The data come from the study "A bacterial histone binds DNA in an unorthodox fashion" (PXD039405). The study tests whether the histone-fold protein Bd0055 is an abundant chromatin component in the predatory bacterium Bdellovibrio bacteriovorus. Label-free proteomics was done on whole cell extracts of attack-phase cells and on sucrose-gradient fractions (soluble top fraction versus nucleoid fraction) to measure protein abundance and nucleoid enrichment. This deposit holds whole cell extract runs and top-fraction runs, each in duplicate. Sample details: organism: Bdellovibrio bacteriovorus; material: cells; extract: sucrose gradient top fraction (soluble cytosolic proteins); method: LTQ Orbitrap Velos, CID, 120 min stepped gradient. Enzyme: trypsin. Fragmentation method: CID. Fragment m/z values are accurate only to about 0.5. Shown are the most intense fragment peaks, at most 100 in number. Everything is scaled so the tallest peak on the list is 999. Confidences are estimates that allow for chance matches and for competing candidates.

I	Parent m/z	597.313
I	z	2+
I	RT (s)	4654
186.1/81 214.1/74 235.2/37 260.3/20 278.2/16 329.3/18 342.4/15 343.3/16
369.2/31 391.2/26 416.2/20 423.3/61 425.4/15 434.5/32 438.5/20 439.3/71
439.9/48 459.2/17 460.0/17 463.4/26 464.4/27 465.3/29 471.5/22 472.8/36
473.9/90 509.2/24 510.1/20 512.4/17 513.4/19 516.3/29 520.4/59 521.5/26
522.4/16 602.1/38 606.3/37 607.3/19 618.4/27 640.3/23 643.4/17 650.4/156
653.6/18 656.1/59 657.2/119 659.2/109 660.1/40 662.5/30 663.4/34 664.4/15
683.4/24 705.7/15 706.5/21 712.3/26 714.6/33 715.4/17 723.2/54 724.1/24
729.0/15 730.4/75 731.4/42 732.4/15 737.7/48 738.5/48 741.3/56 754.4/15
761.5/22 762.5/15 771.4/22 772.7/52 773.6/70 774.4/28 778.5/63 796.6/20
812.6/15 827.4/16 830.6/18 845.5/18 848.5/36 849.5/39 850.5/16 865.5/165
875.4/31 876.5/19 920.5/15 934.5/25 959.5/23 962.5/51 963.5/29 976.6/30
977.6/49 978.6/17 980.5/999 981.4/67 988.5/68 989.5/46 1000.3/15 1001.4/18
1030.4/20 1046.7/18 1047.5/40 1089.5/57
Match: NVDSQINYLK, 0.99
Formula: C52H84N14O18
Monoisotopic mass: 1192.6088 Da
Explained intensity: 45%
Bond coverage: 8 of 9
Measured neutral mass: 1192.611 Da
Peak annotations:
ion	m/z
y3	423.3
y5	650.4
y6	778.5
y7	865.5
y8	980.5
b2	214.1
b4	416.2
b6	657.2
b7	771.4
b8	934.5
b9	1047.5
y6-NH3	761.5
y7-NH3	848.5
y8-H2O	962.5
b6-NH3	640.3
a2	186.1
a5	516.3
y8 M+1	981.4